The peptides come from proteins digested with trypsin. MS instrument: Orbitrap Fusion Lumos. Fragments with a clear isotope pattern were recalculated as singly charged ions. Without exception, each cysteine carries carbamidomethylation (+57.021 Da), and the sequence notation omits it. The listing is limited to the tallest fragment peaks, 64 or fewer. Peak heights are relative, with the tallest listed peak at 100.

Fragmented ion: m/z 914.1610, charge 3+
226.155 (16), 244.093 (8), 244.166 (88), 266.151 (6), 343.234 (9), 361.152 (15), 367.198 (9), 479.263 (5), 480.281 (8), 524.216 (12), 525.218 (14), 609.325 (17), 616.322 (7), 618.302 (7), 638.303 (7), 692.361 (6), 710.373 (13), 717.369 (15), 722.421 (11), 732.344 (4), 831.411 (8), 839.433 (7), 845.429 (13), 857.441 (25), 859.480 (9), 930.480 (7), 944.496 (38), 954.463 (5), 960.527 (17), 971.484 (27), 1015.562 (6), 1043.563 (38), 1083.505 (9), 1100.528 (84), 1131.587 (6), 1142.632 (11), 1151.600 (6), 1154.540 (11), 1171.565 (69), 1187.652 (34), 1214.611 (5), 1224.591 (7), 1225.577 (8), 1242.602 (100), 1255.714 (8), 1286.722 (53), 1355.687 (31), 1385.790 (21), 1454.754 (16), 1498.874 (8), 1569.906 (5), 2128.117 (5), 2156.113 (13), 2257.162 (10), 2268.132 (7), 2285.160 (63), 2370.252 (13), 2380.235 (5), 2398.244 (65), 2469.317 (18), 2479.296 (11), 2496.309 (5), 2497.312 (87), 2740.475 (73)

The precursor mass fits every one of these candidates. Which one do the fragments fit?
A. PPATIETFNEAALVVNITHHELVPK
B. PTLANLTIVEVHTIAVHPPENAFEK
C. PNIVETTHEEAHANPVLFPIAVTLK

Candidate A.

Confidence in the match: 99%
Marked peaks: 226.155: y2-H2O; 244.093: int NE; 244.166: y2; 266.151: b3; 343.234: y3; 367.198: b4; 479.263: int HELV; 480.281: b5; 609.325: b6; 692.361: b7-H2O; 710.373: b7; 722.421: y6; 839.433: b8-H2O; 857.441: b8; 859.480: y7; 954.463: b9-NH3; 960.527: y8; 971.484: b9; 1083.505: b10-NH3; 1100.528: b10; 1154.540: b11-NH3; 1171.565: b11; 1187.652: y10; 1214.611: a12; 1224.591: b12-H2O; 1225.577: b12-NH3; 1242.602: b12; 1286.722: y11; 1355.687: b13; 1385.790: y12; 1454.754: b14; 1498.874: y13; 1569.906: y14; 2128.117: a20; 2156.113: b20; 2257.162: a21; 2268.132: b21-NH3; 2285.160: b21; 2370.252: a22; 2380.235: b22-H2O; 2398.244: b22; 2469.317: a23; 2479.296: b23-H2O; 2497.312: b23; 2740.475: p